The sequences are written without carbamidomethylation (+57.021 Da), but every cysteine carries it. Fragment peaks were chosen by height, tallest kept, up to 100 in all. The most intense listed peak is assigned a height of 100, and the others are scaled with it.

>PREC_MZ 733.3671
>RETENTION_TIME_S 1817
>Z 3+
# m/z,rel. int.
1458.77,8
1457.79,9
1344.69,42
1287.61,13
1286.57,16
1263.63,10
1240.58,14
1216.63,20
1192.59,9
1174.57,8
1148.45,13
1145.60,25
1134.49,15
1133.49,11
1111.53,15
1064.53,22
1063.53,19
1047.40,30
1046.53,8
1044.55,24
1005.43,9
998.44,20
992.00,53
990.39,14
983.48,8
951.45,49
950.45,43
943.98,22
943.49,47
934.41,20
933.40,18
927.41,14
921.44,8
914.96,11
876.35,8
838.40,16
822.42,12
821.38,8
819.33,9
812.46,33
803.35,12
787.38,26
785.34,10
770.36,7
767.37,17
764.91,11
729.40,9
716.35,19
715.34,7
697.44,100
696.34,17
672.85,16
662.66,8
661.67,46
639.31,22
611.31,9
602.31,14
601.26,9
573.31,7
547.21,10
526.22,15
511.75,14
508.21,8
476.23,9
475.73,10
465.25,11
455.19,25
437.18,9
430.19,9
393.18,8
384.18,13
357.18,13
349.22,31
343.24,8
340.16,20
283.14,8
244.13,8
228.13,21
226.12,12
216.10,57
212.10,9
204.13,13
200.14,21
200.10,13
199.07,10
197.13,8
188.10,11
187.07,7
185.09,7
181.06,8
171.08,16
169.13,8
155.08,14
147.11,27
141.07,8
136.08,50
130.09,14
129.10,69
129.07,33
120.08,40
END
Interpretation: unassigned

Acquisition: Proteins were subjected to digestion with trypsin. Note that the data were acquired on Q Exactive HF with HCD fragmentation.